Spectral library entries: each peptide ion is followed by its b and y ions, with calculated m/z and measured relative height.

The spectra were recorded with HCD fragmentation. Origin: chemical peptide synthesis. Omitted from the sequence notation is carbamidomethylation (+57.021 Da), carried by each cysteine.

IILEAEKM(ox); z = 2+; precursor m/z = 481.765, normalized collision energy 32
<peaks>
1) m=166.053 h=15 [y1]
2) m=227.175 h=77 [b2]
3) m=294.148 h=62 [y2]
4) m=340.259 h=4 [b3]
5) m=368.681 h=5 [y6^2]
6) m=423.191 h=19 [y3]
7) m=494.228 h=51 [y4]
8) m=623.271 h=40 [y5]
9) m=736.355 h=100 [y6]
10) m=849.439 h=12 [y7]
</peaks>

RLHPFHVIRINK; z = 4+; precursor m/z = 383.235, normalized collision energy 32
<peaks>
1) m=131.081 h=4 [y2^2]
2) m=147.113 h=48 [y1]
3) m=204.129 h=15 [b3^2]
4) m=252.656 h=5 [b4^2]
5) m=261.156 h=9 [y2]
6) m=270.192 h=43 [b2]
7) m=293.856 h=5 [y7^3]
8) m=326.190 h=3 [b5^2]
9) m=371.750 h=5 [y6^2]
10) m=374.240 h=5 [y3]
11) m=375.229 h=12 [y9^3]
12) m=386.233 h=7 [b9^3]
13) m=394.719 h=11 [b6^2]
14) m=407.251 h=100 [b3]
15) m=440.280 h=48 [y7^2]
16) m=444.254 h=4 [b7^2]
17) m=513.814 h=17 [y8^2]
18) m=530.341 h=10 [y4]
19) m=643.425 h=43 [y5]
20) m=651.373 h=25 [b5]
21) m=742.493 h=59 [y6]
22) m=788.431 h=3 [b6]
23) m=879.552 h=11 [y7]
</peaks>

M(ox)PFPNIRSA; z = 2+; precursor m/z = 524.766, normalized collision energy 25
<peaks>
1) m=245.095 h=21 [b2]
2) m=329.188 h=8 [y6^2]
3) m=333.188 h=6 [y3]
4) m=392.164 h=26 [b3]
5) m=402.722 h=26 [y7^2]
6) m=436.726 h=2 [b7^2]
7) m=446.272 h=2 [y4]
8) m=451.248 h=9 [y8^2]
9) m=560.315 h=8 [y5]
10) m=657.368 h=100 [y6]
11) m=804.436 h=23 [y7]
12) m=901.489 h=13 [y8]
</peaks>